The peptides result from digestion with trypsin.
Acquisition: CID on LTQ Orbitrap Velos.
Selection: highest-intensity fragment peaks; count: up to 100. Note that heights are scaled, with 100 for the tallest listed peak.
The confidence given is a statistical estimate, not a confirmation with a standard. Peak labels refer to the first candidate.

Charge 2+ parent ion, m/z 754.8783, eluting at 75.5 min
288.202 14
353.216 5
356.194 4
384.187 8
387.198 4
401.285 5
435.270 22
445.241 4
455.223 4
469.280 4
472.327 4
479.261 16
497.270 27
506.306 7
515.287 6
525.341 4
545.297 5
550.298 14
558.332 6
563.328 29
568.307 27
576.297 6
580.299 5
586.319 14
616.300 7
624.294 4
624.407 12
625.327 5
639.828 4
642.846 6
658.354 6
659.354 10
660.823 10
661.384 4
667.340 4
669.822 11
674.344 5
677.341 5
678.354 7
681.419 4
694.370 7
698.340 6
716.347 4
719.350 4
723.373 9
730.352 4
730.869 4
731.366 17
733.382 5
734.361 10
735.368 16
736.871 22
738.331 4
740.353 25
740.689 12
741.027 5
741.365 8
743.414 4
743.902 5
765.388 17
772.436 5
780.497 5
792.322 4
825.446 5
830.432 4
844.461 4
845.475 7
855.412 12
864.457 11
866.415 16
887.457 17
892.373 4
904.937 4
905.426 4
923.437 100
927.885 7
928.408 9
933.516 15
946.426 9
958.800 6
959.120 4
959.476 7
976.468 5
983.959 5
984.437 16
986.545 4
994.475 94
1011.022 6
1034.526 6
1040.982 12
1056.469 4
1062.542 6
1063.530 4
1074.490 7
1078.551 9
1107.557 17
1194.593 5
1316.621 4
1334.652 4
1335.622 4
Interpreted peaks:
288.20: y2
384.19: b5-H2O
435.27: y3
497.27: b6-H2O
506.31: y4
515.29: b6
563.33: y5
568.31: b7-H2O
586.32: b7
625.33: b8-H2O
660.82: y14-H2O++
669.82: y14++
677.34: y6-NH3
694.37: y6
698.34: y15++
734.36: y7-NH3
740.35: b9-H2O
866.42: y8
923.44: y9
928.41: b11-H2O
946.43: b11
994.48: y10
1056.47: b13-H2O
1074.49: b13
1107.56: y11
1194.59: y12
1316.62: b15-H2O
1334.65: b15
Match: LGSGSIAGN[+0.9840]GMGAFLR (0.98)
Chemical formula: C64H105N19O21S; Calculated mass: 1507.7453 Da; Mass error: -2.2 ppm; Matched intensity: 50%; Backbone bonds with an ion: 13 of 15; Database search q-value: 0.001; Order not fixed by the main ion series: S3-G4, N9-G10